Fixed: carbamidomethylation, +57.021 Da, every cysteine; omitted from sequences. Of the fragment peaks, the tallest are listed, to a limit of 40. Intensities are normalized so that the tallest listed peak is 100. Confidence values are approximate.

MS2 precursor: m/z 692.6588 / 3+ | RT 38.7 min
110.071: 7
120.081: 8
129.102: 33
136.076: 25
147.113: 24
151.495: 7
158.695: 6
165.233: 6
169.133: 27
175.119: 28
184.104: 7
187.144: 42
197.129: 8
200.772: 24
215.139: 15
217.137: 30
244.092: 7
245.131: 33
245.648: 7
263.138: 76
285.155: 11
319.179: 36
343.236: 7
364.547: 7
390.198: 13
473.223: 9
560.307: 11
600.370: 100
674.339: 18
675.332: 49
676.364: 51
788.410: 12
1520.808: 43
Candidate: TLEEIDGCQNQIDGLNEK (90%)
Modified residues: only the fixed ones | Chemical formula: C84H138N24O35S | Calculated mass: 2074.9477 Da | Precursor mass error: +3.3 ppm | Bonds covered: 7 of 17 | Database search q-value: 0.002 | Neutral mass: 2074.955 Da | Residues whose order the peaks leave open: T1-L2, I5-Q11, G14-L15, N16-E17
Peak identities:
y1-H2O	129.10
y1	147.11
a2	187.14
b2-H2O	197.13
b2	215.14
int. GLN	285.16
y3	390.20
b4	473.22
y5	560.31
y6	675.33
y7	788.41

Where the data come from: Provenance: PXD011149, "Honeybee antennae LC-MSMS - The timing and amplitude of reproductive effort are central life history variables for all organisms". The sample originates from Apis mellifera. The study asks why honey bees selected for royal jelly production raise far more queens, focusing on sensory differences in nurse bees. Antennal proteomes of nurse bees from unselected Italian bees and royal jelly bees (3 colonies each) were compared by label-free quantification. Protein cleavage by trypsin. Analysis was carried out on Q Exactive.